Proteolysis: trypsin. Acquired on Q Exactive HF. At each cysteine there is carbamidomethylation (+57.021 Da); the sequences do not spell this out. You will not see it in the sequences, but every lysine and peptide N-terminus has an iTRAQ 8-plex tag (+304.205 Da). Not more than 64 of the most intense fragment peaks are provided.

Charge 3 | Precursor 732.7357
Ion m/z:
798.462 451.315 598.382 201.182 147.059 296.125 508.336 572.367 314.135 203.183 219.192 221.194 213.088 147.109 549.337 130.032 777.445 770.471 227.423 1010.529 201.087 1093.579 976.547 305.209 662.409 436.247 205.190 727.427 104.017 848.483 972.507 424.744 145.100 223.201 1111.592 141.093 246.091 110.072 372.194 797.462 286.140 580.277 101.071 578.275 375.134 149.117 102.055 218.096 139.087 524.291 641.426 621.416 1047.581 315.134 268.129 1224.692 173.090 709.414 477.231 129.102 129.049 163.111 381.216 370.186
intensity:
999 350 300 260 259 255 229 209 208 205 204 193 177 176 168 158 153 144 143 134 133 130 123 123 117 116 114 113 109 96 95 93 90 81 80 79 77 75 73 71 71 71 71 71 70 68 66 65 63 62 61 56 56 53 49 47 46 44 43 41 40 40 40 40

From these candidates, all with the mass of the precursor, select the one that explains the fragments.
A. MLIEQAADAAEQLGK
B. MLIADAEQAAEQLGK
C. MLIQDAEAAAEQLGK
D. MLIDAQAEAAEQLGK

D. Matching b and y ions: 6 for A, 7 for B, 7 for C and 10 for D.

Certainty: 0.90
Identified fragments: y1 451.315 | y2 508.336 | y3 621.416 | b1 436.247 | b2 549.337 | b3 662.409 | b4 777.445 | b5 848.483 | b6 976.547 | b7 1047.581 | Q immonium 101.071 | E immonium 102.055 | intact tag 305.209